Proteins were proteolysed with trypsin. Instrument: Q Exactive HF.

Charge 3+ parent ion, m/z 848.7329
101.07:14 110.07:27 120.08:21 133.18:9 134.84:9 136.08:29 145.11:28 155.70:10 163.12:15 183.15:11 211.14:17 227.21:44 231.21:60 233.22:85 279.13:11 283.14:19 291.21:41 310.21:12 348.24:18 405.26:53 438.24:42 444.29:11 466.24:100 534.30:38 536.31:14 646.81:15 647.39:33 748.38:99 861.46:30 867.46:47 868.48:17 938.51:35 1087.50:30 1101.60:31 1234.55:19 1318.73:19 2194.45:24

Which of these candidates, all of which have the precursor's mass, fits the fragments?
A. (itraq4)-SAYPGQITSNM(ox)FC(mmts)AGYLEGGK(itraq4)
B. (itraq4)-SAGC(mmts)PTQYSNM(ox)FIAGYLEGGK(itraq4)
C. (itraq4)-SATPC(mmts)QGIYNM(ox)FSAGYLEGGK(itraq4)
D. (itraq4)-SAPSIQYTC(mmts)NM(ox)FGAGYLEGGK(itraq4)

Selected: A, (itraq4)-SAYPGQITSNM(ox)FC(mmts)AGYLEGGK(itraq4).

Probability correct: 99%
Annotated peaks: 101.07 imm Q, 120.08 imm F, 136.08 imm Y, 145.11 cleaved tag, 283.14 int(PGQ), 291.21 y1+, 348.24 y2+, 405.26 y3+, 438.24 a3+, 466.24 b3+, 534.30 y4+, 647.39 y5+, 748.38 b6+, 861.46 b7+, 867.46 y7+, 938.51 y8+, 1087.50 y9+, 1234.55 y10+